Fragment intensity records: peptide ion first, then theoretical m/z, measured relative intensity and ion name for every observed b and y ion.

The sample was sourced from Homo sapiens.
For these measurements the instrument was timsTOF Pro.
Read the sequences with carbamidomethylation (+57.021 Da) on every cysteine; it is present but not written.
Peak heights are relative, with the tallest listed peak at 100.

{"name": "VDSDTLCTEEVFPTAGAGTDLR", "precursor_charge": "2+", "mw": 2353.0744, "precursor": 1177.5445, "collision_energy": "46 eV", "mz": [288.203,561.299,631.293,689.358,760.395,791.324,861.442,892.372,958.495,1021.414,1105.564,1150.457,1204.632,1249.525,1396.594,1493.646,1563.765], "intensity": [57,82,81,67,22,54,49,45,100,23,37,63,42,50,50,6,32], "annotation": ["y2","y5","b6","y7","y8","b7","y9","b8","y10","b9","y11","b10","y12","b11","b12","b13","y15"]}

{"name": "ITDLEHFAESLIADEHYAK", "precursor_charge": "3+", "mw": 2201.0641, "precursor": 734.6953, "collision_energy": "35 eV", "mz": [330.166,381.213,518.272,709.352,762.342,815.897,833.379,856.420,880.418,927.457,946.463,992.968,1044.997,1256.616,1275.622,1346.659], "intensity": [100,74,28,35,88,55,64,39,63,57,90,32,71,54,36,39], "annotation": ["b3","y3","y4","b6","y6","y14²⁺","y7","b7","y15²⁺","b8","y8","b17²⁺","y18²⁺","b11","y11","y12"]}

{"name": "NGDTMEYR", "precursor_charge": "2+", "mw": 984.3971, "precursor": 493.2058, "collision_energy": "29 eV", "mz": [287.099,338.182,467.225,598.265,699.313,814.340,871.361], "intensity": [4,26,15,42,100,58,33], "annotation": ["b3","y2","y3","y4","y5","y6","y7"]}

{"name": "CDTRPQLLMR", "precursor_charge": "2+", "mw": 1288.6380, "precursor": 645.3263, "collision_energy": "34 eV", "mz": [532.328,533.214,757.439,871.409,1115.534], "intensity": [100,88,58,39,65], "annotation": ["y4","b4","y6","b7","b9"]}

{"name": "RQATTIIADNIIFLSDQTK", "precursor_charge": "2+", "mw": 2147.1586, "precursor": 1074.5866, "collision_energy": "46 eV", "mz": [376.219,578.278,691.362,784.468,855.505,951.515,970.532], "intensity": [100,45,45,58,52,95,43], "annotation": ["y3","y5","y6","b7","b8","y8","b9"]}

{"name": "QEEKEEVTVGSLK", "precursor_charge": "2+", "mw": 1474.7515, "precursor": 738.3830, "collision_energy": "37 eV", "mz": [258.108,404.250,503.319,604.366,644.289,703.435,773.331,832.477,872.400,961.520,1089.615,1218.658,1347.700], "intensity": [78,71,50,100,51,71,74,76,51,48,23,38,32], "annotation": ["b2","y4","y5","y6","b5","y7","b6","y8","b7","y9","y10","y11","y12"]}

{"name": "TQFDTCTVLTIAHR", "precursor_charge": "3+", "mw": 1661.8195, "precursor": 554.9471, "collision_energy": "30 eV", "mz": [312.178,377.182,383.215,492.209,496.299,586.316,593.257,597.347,710.431,717.364,753.287,809.499,854.335,910.547,1070.578,1171.625,1280.619,1286.652], "intensity": [47,55,53,42,46,54,43,51,100,39,42,27,35,45,27,30,28,44], "annotation": ["y2","b3","y3","b4","y4","y10²⁺","b5","y5","y6","y12²⁺","b6","y7","b7","y8","y9","y10","b11","y11"]}

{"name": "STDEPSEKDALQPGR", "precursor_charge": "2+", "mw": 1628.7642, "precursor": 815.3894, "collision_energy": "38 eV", "mz": [329.193,433.157,457.252,641.373,756.400,884.495,1100.569,1173.527,1197.622,1301.586], "intensity": [53,67,67,53,100,52,38,44,54,41], "annotation": ["y3","b4","y4","y6","y7","y8","y10","b11","y11","b12"]}

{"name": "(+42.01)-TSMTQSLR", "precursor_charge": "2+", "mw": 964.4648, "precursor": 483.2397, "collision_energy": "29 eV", "mz": [288.203,375.235,503.294,604.341,735.382,822.414], "intensity": [21,29,19,100,18,29], "annotation": ["y2","y3","y4","y5","y6","y7"]}

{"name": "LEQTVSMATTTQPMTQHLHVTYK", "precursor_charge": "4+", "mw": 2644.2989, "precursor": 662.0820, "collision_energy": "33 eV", "mz": [243.134,371.193,411.224,449.251,472.240,510.292,563.804,571.309,647.351,658.341,677.850,760.435,789.381,792.404,893.451,897.494,943.443,961.466,1038.006,1354.694], "intensity": [7,66,52,99,100,44,82,44,43,68,55,33,21,88,58,35,18,29,38,50], "annotation": ["b2","b3","y3","y7²⁺","b4","y4","y9²⁺","b5","y5","b6","y11²⁺","y6","b7","y13²⁺","y15²⁺","y7","b17²⁺","b9","y18²⁺","y11"]}

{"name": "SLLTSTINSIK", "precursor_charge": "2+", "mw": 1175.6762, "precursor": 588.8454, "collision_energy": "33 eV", "mz": [314.207,347.229,461.272,574.356,675.404,762.436,863.483,976.567], "intensity": [57,40,54,27,35,51,100,50], "annotation": ["b3","y3","y4","y5","y6","y7","y8","y9"]}